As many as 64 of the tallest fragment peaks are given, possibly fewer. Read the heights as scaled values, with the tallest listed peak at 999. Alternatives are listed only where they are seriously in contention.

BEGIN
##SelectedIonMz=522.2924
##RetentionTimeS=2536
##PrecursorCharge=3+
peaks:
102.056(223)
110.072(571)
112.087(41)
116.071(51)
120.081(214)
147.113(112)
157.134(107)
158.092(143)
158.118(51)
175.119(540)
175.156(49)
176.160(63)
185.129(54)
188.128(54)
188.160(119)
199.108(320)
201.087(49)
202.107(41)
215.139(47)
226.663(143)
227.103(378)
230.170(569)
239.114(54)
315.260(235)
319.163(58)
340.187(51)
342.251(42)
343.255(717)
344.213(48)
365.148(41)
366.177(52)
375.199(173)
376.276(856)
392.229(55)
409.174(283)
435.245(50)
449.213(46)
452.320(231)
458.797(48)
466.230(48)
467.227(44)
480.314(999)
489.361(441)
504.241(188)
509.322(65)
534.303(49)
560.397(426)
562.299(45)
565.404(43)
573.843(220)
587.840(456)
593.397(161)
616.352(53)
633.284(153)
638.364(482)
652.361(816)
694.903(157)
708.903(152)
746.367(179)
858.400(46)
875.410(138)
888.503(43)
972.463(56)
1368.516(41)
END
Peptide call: [TMT6plex]-LHIPELEEAER (prob. 0.99)
Formula: C66[13C]4H114N17[15N]O22; Calculated mass: 1563.8460 Da; Precursor mass error: +6.0 ppm; Share of listed intensity explained: 43%; Bond coverage: 9 of 10; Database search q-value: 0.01; Precursor neutral mass: 1563.855 Da; Residues the ladder does not order: A9-E10
Interpreted peaks:
ion	m/z
b2	480.314
b1	343.255
Imm-H	110.072
cleaved tag	230.170
y1	175.119
a1	315.260
a2	452.320
Imm-E	102.056
y4	504.241
y6	746.367
y3	375.199
b3	593.397
y5	633.284
y1-17	158.092
y7	875.410
y8	972.463
internal-IPE	340.187
a3	565.404
Imm-R-17	112.087

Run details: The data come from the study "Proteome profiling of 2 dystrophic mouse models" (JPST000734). Material from Mus musculus was analysed. Conditions of this sample: strain: C57BL/6 background; material: tibialis anterior muscle; health: mixed: healthy and Duchenne muscular dystrophy models; time: 80 weeks of age; multiplexed genotypes: wild type, mdx, mdx52 (3 mice each); fraction: IEF fraction 53. enzyme=trypsin. Setup: Q Exactive, HCD.